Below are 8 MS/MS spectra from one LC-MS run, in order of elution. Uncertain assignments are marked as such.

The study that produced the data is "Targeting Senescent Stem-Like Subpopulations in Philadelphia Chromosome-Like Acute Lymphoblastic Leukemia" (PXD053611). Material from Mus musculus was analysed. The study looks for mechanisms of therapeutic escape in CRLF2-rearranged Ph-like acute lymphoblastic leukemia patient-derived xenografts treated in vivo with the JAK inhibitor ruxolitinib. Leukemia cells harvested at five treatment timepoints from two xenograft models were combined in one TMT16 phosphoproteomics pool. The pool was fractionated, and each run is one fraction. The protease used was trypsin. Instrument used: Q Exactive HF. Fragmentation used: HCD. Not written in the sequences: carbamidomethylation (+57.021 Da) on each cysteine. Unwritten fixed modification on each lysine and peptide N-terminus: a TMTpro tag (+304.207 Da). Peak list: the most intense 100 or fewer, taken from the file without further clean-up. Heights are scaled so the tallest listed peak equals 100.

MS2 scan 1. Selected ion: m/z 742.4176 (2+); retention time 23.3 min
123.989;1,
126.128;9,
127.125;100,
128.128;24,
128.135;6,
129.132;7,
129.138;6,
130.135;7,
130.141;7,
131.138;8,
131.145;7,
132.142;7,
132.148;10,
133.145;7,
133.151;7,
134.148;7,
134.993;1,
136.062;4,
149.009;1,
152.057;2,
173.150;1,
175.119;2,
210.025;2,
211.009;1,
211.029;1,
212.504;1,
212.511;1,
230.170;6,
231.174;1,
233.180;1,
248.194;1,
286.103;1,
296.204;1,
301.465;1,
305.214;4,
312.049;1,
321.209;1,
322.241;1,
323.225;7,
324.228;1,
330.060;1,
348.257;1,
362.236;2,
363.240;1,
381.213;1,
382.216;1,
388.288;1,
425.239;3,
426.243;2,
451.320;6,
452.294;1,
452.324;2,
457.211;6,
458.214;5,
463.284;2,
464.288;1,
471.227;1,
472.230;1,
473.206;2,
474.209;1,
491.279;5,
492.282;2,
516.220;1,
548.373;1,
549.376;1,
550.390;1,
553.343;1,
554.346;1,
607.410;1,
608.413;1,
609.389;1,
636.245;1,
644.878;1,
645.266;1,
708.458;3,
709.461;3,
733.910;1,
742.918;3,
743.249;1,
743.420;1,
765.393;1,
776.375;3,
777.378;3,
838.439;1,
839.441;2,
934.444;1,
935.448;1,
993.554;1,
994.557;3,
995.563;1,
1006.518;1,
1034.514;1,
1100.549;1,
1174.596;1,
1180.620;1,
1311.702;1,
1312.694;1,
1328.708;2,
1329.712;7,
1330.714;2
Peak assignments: y_1 at 451.320, y_2 at 550.390, y_3 at 607.410, y_4 at 708.458, y_7 at 993.554, b_1 at 362.236, b_2 at 491.279, b_5 at 776.375, b_7 at 934.444, a_2 at 463.284, precursor-NH3^2 at 733.910, int(P[Oxidation]GD) at 286.103, cleaved tag at 305.214, reporter at 126.128, reporter at 127.125, reporter at 128.128, reporter at 128.135, reporter at 129.132, reporter at 129.138, reporter at 130.135, reporter at 130.141, reporter at 131.138, reporter at 131.145, reporter at 132.142, reporter at 132.148, reporter at 133.145, reporter at 133.151, reporter at 134.148, b_1 isotope at 363.240, y_1 isotope at 452.324, a_2 isotope at 464.288, b_2 isotope at 492.282, y_3 isotope at 608.413
First choice: GEP[Oxidation]GDTGVK
Estimated confidence: 75%
Competing matches: something unlisted - 25%

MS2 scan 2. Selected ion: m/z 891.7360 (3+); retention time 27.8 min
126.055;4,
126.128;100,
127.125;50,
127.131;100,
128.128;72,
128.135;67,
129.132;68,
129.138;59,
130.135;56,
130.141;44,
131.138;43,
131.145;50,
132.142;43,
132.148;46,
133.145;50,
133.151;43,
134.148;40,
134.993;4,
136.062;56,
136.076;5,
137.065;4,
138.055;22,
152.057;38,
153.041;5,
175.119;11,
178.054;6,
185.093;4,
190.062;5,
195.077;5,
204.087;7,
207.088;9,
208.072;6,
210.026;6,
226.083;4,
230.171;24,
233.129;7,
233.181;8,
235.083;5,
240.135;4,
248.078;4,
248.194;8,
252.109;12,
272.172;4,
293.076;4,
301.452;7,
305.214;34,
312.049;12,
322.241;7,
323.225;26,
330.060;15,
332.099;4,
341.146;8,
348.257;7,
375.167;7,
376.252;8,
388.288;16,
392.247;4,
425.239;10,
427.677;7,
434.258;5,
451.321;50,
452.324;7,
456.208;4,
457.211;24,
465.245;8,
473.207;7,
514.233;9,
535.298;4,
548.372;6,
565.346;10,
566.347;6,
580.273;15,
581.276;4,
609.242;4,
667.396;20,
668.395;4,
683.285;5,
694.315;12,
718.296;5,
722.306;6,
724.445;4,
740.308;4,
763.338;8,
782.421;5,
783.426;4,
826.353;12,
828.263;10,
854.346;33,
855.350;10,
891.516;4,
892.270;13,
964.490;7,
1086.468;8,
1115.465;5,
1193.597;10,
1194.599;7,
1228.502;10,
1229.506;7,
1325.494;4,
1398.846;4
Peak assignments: y_1 at 451.321, y_3 at 667.396, y_4 at 782.421, y_8 at 1193.597, b_1 at 465.245, b_2 at 580.273, b_3 at 694.315, b_4 at 854.346, b_7 at 1228.502, b_8^2 at 683.285, b_9^2 at 740.308, y_6-NH3 at 964.490, a_4 at 826.353, int(PDQ) at 341.146, int(PYN) at 375.167, imm Y at 136.076, cleaved tag at 305.214, reporter at 126.128, reporter at 127.125, reporter at 127.131, reporter at 128.128, reporter at 128.135, reporter at 129.132, reporter at 129.138, reporter at 130.135, reporter at 130.141, reporter at 131.138, reporter at 131.145, reporter at 132.142, reporter at 132.148, reporter at 133.145, reporter at 133.151, reporter at 134.148, y_1 isotope at 452.324, b_2 isotope at 581.276, y_3 isotope at 668.395, y_4 isotope at 783.426, b_4 isotope at 855.350, y_8 isotope at 1194.599, b_7 isotope at 1229.506
First choice: CDNCPYNHNPDQADTDK via the M+1 peak
Estimated confidence: 95%
Competing matches: none in contention

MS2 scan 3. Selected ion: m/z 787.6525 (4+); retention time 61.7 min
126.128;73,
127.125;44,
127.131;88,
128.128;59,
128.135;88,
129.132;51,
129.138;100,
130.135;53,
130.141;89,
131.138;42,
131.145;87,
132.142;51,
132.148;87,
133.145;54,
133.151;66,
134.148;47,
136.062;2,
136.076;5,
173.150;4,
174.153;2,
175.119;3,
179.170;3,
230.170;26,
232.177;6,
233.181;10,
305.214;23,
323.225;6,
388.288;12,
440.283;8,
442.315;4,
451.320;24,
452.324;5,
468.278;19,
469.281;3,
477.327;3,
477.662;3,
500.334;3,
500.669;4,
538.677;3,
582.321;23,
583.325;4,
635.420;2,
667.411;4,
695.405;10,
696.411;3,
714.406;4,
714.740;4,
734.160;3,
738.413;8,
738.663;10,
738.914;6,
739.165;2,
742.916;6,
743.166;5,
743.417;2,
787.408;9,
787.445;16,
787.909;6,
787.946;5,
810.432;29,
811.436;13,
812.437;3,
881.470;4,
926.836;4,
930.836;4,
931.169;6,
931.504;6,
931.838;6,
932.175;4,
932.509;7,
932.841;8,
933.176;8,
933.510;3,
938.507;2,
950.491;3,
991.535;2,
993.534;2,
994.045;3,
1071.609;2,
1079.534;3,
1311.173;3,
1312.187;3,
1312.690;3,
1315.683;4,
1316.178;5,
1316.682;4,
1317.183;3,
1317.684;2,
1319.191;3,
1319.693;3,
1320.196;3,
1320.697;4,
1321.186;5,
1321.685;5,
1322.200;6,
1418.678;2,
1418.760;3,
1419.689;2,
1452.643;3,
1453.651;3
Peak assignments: y_1 at 451.320, y_2^2 at 442.315, y_4^3 at 477.327, b_1 at 468.278, b_2 at 582.321, b_3 at 695.405, b_4 at 810.432, b_5 at 881.470, b_6-H3PO4 at 950.491, b_7-H3PO4 at 1079.534, b_10-H3PO4 at 1452.643, a_1 at 440.283, a_3 at 667.411, imm Y at 136.076, cleaved tag at 305.214, reporter at 126.128, reporter at 127.125, reporter at 127.131, reporter at 128.128, reporter at 128.135, reporter at 129.132, reporter at 129.138, reporter at 130.135, reporter at 130.141, reporter at 131.138, reporter at 131.145, reporter at 132.142, reporter at 132.148, reporter at 133.145, reporter at 133.151, reporter at 134.148, y_1 isotope at 452.324, b_1 isotope at 469.281, y_4^3 isotope at 477.662, b_2 isotope at 583.325, b_3 isotope at 696.411, b_4 isotope at 811.436, b_4 2nd isotope at 812.437, b_10-H3PO4 isotope at 1453.651
First choice: YNLDAS[Phospho]EEEDS[Phospho]NKKK via the M+1 peak
Estimated confidence: 99%
Competing matches: none in contention

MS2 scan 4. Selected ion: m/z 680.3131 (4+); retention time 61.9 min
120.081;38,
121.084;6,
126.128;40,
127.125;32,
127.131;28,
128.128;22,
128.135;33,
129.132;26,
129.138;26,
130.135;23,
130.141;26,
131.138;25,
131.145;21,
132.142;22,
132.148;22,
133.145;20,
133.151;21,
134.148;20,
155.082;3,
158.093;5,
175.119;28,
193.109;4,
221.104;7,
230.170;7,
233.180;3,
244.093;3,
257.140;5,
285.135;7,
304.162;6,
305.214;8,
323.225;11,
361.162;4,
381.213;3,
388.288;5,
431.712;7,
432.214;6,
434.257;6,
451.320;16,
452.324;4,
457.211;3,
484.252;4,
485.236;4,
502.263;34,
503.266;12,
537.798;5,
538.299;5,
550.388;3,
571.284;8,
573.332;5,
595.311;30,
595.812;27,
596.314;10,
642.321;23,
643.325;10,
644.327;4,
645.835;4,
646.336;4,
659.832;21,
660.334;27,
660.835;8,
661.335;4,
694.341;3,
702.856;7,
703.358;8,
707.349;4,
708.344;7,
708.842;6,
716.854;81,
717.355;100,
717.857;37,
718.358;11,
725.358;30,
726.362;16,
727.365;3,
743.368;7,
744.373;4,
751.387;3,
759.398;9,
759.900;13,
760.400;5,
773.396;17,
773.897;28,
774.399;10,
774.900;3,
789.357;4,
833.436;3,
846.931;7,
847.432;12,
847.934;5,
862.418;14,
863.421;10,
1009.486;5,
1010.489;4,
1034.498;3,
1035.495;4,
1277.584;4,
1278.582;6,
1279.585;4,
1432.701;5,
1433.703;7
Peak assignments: y_1 at 175.119, y_2 at 304.162, y_4 at 502.263, b_1 at 434.257, b_6^2 at 537.798, b_7^2 at 595.311, b_8^2 at 659.832, b_9 at 1432.701, b_9^2 at 716.854, b_10^2 at 773.396, b_11^2 at 846.931, y_1-NH3 at 158.093, y_4-H2O at 484.252, y_4-NH3 at 485.236, y_5-H3PO4 at 571.284, y_6-H3PO4 at 642.321, y_7-H3PO4 at 789.357, b_2-NH3 at 573.332, b_9-NH3^2 at 708.344, int(NE) at 244.093, int(FH-CO) at 257.140, int(FH) at 285.135, imm F at 120.081, cleaved tag at 305.214, reporter at 126.128, reporter at 127.125, reporter at 127.131, reporter at 128.128, reporter at 128.135, reporter at 129.132, reporter at 129.138, reporter at 130.135, reporter at 130.141, reporter at 131.138, reporter at 131.145, reporter at 132.142, reporter at 132.148, reporter at 133.145, reporter at 133.151, reporter at 134.148, imm F isotope at 121.084, y_4 isotope at 503.266, b_6^2 isotope at 538.299, b_7^2 isotope at 595.812, b_7^2 2nd isotope at 596.314, y_6-H3PO4 isotope at 643.325, y_6-H3PO4 2nd isotope at 644.327, b_8^2 isotope at 660.334, b_8^2 2nd isotope at 660.835, b_8^2 3rd isotope at 661.335, b_9-NH3^2 isotope at 708.842, b_9^2 isotope at 717.355, b_9^2 2nd isotope at 717.857, b_9^2 3rd isotope at 718.358, b_10^2 isotope at 773.897, b_10^2 2nd isotope at 774.399, b_10^2 3rd isotope at 774.900, b_11^2 isotope at 847.432, b_11^2 2nd isotope at 847.934, b_9 isotope at 1433.703
First choice: ERLQNEDENIFHM[Oxidation]AS[Phospho]PTER via the M+2 peak
Estimated confidence: 80%
Competing matches: ERLQNEDEN[Deamidated]IFHM[Oxidation]AS[Phospho]PTER via the M+1 peak - 10%
Deamidation and a 13C precursor both add about 1 Da.

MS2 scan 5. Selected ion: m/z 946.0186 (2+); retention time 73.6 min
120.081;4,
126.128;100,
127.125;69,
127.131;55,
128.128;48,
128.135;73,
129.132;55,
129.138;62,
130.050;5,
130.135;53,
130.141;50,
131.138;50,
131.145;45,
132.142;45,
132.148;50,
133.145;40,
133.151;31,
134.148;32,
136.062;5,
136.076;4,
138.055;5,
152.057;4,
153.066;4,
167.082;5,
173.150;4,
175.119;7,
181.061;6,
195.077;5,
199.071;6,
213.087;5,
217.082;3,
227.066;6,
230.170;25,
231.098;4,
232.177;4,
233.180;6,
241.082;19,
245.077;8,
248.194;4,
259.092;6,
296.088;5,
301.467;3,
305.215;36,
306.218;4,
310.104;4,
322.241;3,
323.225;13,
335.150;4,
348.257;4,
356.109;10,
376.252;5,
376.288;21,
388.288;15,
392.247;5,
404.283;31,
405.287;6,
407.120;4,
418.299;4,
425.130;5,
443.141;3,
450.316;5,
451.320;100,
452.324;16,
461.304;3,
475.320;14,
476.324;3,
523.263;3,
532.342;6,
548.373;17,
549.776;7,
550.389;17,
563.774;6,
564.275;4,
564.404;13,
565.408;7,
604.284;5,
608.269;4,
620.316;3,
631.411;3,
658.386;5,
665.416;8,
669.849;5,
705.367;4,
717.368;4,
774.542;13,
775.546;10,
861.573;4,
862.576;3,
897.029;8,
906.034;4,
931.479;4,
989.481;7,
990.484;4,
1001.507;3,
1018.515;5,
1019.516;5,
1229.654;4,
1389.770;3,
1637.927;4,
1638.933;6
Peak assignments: y_1 at 451.320, y_2 at 564.404, y_4 at 774.542, y_5 at 861.573, b_1 at 404.283, b_2 at 475.320, b_3 at 532.342, b_5-H3PO4 at 658.386, b_8-H3PO4 at 931.479, b_9-H3PO4 at 1018.515, a_1 at 376.288, cleaved tag at 305.215, reporter at 126.128, reporter at 127.125, reporter at 127.131, reporter at 128.128, reporter at 128.135, reporter at 129.132, reporter at 129.138, reporter at 130.135, reporter at 130.141, reporter at 131.138, reporter at 131.145, reporter at 132.142, reporter at 132.148, reporter at 133.145, reporter at 133.151, reporter at 134.148, cleaved tag isotope at 306.218, b_1 isotope at 405.287, y_1 isotope at 452.324, b_2 isotope at 476.324, y_2 isotope at 565.408, y_4 isotope at 775.546, y_5 isotope at 862.576, b_9-H3PO4 isotope at 1019.516
First choice: VAGGS[Phospho]GSESPLLK via the M+1 peak
Estimated confidence: 75%
Competing matches: VAGGSGS[Phospho]ESPLLK via the M+1 peak - 20%
Positional isomers that this scan does not fully resolve.

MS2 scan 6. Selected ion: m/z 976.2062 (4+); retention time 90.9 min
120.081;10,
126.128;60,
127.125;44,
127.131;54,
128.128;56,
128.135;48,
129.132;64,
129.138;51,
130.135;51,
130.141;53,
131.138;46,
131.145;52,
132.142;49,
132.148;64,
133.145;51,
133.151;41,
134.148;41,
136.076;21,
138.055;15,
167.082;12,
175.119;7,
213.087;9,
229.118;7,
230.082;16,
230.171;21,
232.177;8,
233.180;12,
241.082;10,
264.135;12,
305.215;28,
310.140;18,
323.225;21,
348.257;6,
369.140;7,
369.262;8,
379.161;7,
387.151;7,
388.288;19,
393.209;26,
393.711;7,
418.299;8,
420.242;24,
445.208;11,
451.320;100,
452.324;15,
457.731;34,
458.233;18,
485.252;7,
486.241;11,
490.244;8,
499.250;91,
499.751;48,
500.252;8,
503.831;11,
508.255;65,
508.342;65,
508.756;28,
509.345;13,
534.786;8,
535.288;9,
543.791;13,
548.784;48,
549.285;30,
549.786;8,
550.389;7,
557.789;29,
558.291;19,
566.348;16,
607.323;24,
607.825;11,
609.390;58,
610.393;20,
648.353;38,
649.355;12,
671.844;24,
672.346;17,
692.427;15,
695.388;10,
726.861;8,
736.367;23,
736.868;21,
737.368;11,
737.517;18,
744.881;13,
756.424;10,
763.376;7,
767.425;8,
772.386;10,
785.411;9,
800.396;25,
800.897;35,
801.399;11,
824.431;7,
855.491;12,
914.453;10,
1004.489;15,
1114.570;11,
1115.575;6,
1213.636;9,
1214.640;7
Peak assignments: y_1 at 451.320, y_2 at 508.342, y_3 at 609.390, y_4 at 756.424, b_1 at 420.242, b_3 at 648.353, b_4 at 785.411, b_4^2 at 393.209, b_5 at 914.453, b_5^2 at 457.731, b_6^2 at 508.255, b_7 at 1114.570, b_7^2 at 557.789, b_8 at 1213.636, b_8^2 at 607.323, b_9^2 at 671.844, b_10^2 at 736.367, b_11^2 at 800.396, y_4-CH4SO at 692.427, y_5-CH4SO at 855.491, b_6-H2O^2 at 499.250, b_7-H2O^2 at 548.784, int(PD) at 213.087, int(ID) at 229.118, int(PPD) at 310.140, int(EEQ-H2O) at 369.140, int(EEQ) at 387.151, imm Y at 136.076, cleaved tag at 305.215, reporter at 126.128, reporter at 127.125, reporter at 127.131, reporter at 128.128, reporter at 128.135, reporter at 129.132, reporter at 129.138, reporter at 130.135, reporter at 130.141, reporter at 131.138, reporter at 131.145, reporter at 132.142, reporter at 132.148, reporter at 133.145, reporter at 133.151, reporter at 134.148, b_4^2 isotope at 393.711, y_1 isotope at 452.324, b_5^2 isotope at 458.233, b_6-H2O^2 isotope at 499.751, b_6-H2O^2 2nd isotope at 500.252, b_6^2 isotope at 508.756, y_2 isotope at 509.345, b_7-H2O^2 isotope at 549.285, b_7-H2O^2 2nd isotope at 549.786, b_7^2 isotope at 558.291, b_8^2 isotope at 607.825, y_3 isotope at 610.393, b_3 isotope at 649.355, b_9^2 isotope at 672.346, b_10^2 isotope at 736.868, b_10^2 2nd isotope at 737.368, b_11^2 isotope at 800.897, b_11^2 2nd isotope at 801.399, b_7 isotope at 1115.575, b_8 isotope at 1214.640
First choice: DIDHETVVEEQIIGEN[Deamidated]S[Phospho]PPDYSEYM[Oxidation]TGK via the M+1 peak
Estimated confidence: 60%
Competing matches: DIDHETVVEEQIIGENS[Phospho]PPDYSEYM[Oxidation]TGK via the M+2 peak - 15%; DIDHETVVEEQ[Deamidated]IIGENS[Phospho]PPDYSEYM[Oxidation]TGK via the M+1 peak - 10%; something unlisted - 15%
Deamidation and a 13C precursor both add about 1 Da.

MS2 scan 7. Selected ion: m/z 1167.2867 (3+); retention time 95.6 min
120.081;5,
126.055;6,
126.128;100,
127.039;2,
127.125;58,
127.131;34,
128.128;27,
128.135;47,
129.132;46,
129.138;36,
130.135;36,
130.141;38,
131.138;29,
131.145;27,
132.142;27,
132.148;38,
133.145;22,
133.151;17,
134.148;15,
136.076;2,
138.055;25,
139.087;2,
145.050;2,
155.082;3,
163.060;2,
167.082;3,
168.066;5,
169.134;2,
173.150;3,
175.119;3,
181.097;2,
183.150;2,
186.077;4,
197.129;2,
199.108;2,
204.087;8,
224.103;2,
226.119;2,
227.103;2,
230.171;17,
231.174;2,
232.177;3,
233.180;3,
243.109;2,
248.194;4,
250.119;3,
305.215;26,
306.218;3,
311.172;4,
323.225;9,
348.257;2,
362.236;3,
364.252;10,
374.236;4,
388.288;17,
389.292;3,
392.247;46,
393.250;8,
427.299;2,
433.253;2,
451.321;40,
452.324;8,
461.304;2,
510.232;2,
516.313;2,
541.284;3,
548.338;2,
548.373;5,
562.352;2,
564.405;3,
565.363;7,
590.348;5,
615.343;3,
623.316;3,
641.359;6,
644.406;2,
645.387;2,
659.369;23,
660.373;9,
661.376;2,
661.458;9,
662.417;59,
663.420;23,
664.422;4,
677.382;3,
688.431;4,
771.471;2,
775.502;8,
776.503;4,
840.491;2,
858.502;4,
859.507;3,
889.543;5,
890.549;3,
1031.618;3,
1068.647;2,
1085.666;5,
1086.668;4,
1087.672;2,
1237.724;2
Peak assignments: y_1 at 451.321, y_2 at 565.363, y_3 at 662.417, y_4 at 775.502, y_5 at 889.543, y_7 at 1085.666, b_1 at 392.247, b_3 at 590.348, b_4 at 677.382, y_2-NH3 at 548.338, y_3-H2O at 644.406, y_3-NH3 at 645.387, y_7-NH3 at 1068.647, b_4-H2O at 659.369, a_1 at 364.252, a_2 at 461.304, a_3 at 562.352, int(PV-CO) at 169.134, int(PT-H2O) at 181.097, int(PV) at 197.129, int(PT) at 199.108, int(QN) at 243.109, int(PVN) at 311.172, int(PASK) at 688.431, imm F at 120.081, cleaved tag at 305.215, reporter at 126.128, reporter at 127.125, reporter at 127.131, reporter at 128.128, reporter at 128.135, reporter at 129.132, reporter at 129.138, reporter at 130.135, reporter at 130.141, reporter at 131.138, reporter at 131.145, reporter at 132.142, reporter at 132.148, reporter at 133.145, reporter at 133.151, reporter at 134.148, cleaved tag isotope at 306.218, b_1 isotope at 393.250, y_1 isotope at 452.324, b_4-H2O isotope at 660.373, b_4-H2O 2nd isotope at 661.376, y_3 isotope at 663.420, y_3 2nd isotope at 664.422, y_4 isotope at 776.503, y_5 isotope at 890.549, y_7 isotope at 1086.668, y_7 2nd isotope at 1087.672
First choice: SPTSPT[Phospho]QNLFPASKTS[Phospho]PVNLPNK via the M+2 peak
Estimated confidence: 30%
Competing matches: SPTS[Phospho]PTQNLFPASKTS[Phospho]PVNLPNK via the M+2 peak - 20%; SPTSPTQNLFPAS[Phospho]KTS[Phospho]PVNLPNK via the M+2 peak - 10%; SPTSPTQNLFPASKT[Phospho]S[Phospho]PVNLPNK via the M+2 peak - 10%; something unlisted - 30%
Positional isomers that this scan does not fully resolve.

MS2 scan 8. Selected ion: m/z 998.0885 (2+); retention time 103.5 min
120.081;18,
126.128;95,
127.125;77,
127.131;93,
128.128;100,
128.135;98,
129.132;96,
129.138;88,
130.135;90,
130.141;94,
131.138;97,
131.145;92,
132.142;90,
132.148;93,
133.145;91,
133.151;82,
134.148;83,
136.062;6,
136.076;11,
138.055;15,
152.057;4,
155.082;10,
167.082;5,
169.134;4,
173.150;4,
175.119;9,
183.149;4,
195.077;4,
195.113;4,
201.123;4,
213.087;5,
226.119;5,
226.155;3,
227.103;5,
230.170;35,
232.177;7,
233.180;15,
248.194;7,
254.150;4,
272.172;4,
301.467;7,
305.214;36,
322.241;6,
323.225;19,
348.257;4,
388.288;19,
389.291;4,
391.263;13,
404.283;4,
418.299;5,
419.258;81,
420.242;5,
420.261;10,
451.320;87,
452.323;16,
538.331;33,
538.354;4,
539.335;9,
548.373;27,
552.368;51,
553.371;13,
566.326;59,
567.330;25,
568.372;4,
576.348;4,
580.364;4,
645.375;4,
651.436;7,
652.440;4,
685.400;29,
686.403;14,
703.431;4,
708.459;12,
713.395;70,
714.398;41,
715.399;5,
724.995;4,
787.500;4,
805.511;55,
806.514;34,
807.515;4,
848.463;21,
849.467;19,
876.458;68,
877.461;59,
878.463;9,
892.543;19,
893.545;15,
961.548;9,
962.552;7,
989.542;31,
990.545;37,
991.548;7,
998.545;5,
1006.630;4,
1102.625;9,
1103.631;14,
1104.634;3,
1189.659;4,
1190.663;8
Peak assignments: y_1 at 451.320, y_2 at 552.368, y_3 at 651.436, y_4 at 708.459, y_5 at 805.511, y_6 at 892.543, b_1 at 419.258, b_2 at 566.326, b_3 at 713.395, b_4 at 876.458, b_5 at 989.542, b_6 at 1102.625, b_7 at 1189.659, y_5-H2O at 787.500, a_1 at 391.263, a_2 at 538.331, a_3 at 685.400, a_4 at 848.463, a_5 at 961.548, int(PG) at 155.082, int(IS) at 201.123, int(PGV) at 254.150, imm F at 120.081, imm Y at 136.076, cleaved tag at 305.214, reporter at 126.128, reporter at 127.125, reporter at 127.131, reporter at 128.128, reporter at 128.135, reporter at 129.132, reporter at 129.138, reporter at 130.135, reporter at 130.141, reporter at 131.138, reporter at 131.145, reporter at 132.142, reporter at 132.148, reporter at 133.145, reporter at 133.151, reporter at 134.148, b_1 isotope at 420.261, y_1 isotope at 452.323, a_2 isotope at 539.335, y_2 isotope at 553.371, b_2 isotope at 567.330, y_3 isotope at 652.440, a_3 isotope at 686.403, b_3 isotope at 714.398, b_3 2nd isotope at 715.399, y_5 isotope at 806.514, y_5 2nd isotope at 807.515, a_4 isotope at 849.467, b_4 isotope at 877.461, b_4 2nd isotope at 878.463, y_6 isotope at 893.545, a_5 isotope at 962.552, b_5 isotope at 990.545, b_5 2nd isotope at 991.548, b_6 isotope at 1103.631, b_6 2nd isotope at 1104.634, b_7 isotope at 1190.663
First choice: NFFYIISPGVTK via the M+1 peak
Estimated confidence: 99%
Competing matches: none in contention